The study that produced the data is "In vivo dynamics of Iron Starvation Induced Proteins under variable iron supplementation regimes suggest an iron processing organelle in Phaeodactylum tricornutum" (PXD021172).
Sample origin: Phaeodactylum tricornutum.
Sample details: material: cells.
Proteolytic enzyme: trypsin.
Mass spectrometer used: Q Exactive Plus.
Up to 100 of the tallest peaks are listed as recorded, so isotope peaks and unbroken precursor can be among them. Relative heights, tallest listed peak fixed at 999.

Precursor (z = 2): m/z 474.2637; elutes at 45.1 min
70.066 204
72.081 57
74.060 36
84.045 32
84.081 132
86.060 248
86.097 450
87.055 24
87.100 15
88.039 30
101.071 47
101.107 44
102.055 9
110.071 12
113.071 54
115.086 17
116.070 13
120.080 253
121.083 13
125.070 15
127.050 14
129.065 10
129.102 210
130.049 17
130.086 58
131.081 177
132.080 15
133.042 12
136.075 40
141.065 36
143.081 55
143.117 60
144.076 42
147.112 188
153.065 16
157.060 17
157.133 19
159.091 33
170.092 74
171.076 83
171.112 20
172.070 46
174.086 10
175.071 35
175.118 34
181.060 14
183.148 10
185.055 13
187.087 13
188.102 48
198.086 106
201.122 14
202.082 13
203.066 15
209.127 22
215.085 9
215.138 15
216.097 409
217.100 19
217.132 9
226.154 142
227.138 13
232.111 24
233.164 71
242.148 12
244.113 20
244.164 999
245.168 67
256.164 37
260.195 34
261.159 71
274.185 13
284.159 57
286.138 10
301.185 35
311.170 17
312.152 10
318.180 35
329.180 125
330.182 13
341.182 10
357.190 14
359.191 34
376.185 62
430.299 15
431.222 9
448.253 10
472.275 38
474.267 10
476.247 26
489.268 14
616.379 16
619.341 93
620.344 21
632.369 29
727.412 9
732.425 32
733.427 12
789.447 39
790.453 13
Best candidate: [+57.0215]-TGLFLDPK
Reliability: good, 90%
Runners-up: none in contention
Molecular formula: C44H70N10O13
Cleavages seen: 7 of 7
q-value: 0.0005
Peaks accounted for: 147.112 = y(1), 244.164 = y(2), 359.191 = y(3), 472.275 = y(4), 619.341 = y(5), 732.425 = y(6), 789.447 = y(7), 216.097 = b(2), 329.180 = b(3), 476.247 = b(4), 129.102 = y(1)-H2O, 130.086 = y(1)-NH3, 226.154 = y(2)-H2O, 227.138 = y(2)-NH3, 341.182 = y(3)-H2O, 198.086 = b(2)-H2O, 311.170 = b(3)-H2O, 131.081 = a(1), 188.102 = a(2), 301.185 = a(3), 448.253 = a(4), 143.117 = GL-CO internal, 171.112 = GL internal, 233.164 = LF-CO internal, 261.159 = LF internal, 318.180 = GLF internal, 376.185 = FLD internal, 489.268 = LFLD internal, 70.066 = imm. P, 74.060 = imm. T, 84.081 = imm. K-NH3, 86.097 = imm. L/I, 88.039 = imm. D, 101.107 = imm. K, 120.080 = imm. F, 87.100 = imm. L/I iso1, 121.083 = imm. F iso1, 217.100 = b(2) iso1, 245.168 = y(2) iso1, 330.182 = b(3) iso1, 620.344 = y(5) iso1, 733.427 = y(6) iso1, 790.453 = y(7) iso1